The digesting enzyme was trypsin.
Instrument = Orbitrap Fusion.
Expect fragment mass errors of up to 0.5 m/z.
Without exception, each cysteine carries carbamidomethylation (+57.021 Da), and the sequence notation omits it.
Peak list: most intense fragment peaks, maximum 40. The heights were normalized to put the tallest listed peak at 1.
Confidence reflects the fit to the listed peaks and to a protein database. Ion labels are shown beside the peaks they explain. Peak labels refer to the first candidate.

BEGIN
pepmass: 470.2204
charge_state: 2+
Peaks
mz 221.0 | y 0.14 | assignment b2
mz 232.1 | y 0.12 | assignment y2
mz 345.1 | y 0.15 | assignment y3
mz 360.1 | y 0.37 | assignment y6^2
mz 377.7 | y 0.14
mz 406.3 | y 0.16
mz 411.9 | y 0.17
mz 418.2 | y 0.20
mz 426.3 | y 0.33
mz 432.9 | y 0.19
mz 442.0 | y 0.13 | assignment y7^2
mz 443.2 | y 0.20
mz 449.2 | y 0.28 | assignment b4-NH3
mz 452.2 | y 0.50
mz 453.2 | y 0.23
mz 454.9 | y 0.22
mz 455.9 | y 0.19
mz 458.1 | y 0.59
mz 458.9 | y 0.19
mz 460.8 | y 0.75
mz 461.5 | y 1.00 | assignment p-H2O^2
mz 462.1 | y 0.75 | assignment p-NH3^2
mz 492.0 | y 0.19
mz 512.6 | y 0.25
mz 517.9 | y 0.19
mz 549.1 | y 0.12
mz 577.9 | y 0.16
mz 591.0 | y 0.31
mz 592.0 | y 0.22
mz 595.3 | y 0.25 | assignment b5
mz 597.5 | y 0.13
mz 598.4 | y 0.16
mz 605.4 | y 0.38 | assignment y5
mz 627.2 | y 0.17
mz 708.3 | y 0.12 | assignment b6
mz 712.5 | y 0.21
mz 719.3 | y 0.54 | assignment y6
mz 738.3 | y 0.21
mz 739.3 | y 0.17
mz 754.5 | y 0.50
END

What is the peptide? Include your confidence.
GYNMELGR - 0.98

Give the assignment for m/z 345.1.
The peak at m/z 345.1 is y3: the last 3 residues (LGR), charge 1+.

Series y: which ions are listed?
y2, y3, y5, y6 and y7.